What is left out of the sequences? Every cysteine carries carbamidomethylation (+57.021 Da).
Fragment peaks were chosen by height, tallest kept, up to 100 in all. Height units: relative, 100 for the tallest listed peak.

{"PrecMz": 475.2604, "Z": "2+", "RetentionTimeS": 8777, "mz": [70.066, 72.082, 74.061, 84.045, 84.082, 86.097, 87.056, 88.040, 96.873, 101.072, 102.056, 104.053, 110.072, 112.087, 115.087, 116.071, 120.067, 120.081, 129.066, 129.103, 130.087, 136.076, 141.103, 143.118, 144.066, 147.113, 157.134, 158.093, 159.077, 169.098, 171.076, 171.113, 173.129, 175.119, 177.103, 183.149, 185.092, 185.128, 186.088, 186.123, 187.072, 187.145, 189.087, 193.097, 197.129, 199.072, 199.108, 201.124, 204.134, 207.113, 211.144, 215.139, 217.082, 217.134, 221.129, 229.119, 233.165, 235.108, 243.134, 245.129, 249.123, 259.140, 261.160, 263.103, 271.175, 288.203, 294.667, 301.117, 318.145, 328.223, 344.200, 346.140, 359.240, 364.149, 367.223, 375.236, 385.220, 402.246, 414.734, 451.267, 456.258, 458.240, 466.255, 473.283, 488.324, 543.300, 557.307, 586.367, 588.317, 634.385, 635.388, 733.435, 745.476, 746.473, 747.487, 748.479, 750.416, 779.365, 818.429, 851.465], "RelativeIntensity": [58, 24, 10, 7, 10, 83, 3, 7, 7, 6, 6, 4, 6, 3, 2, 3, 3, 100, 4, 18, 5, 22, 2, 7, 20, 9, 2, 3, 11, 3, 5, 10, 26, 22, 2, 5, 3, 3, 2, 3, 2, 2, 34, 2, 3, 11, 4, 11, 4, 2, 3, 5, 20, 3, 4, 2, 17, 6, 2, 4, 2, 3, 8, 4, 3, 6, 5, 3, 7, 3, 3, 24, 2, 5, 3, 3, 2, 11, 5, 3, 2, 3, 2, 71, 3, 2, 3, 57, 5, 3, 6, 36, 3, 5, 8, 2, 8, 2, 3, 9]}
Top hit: DTFLANLR
Reliability: secure, 99%
Mods: none
Mass error: +3.5 ppm
Share of listed intensity explained: 55%
Bond coverage: 6 of 7
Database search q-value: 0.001
Residues the ladder does not order: D1-T2
Fragment matches: 74.061 [imm T], 86.097 [imm L/I], 87.056 [imm N], 88.040 [a1], 112.087 [imm R-NH3], 120.081 [imm F], 157.134 [internal LA-CO], 158.093 [y1-NH3], 175.119 [y1], 185.128 [internal LA], 186.088 [internal AN], 189.087 [a2], 199.072 [b2-H2O], 217.082 [b2], 221.129 [internal TF-CO], 233.165 [internal FL-CO], 249.123 [internal TF], 261.160 [internal FL], 271.175 [y2-NH3], 288.203 [y2], 346.140 [b3-H2O], 364.149 [b3], 367.223 [y6²⁺], 385.220 [y3-NH3], 402.246 [y3], 456.258 [y4-NH3], 466.255 [p-H2O²⁺], 473.283 [y4], 586.367 [y5], 733.435 [y6]

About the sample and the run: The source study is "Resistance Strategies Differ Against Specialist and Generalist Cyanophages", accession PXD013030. Conditions of this sample: organism: Synechococcus; treatment: cyanophage infection. Cleavage enzyme: trypsin. MS instrument: Q Exactive | fragmentation: HCD.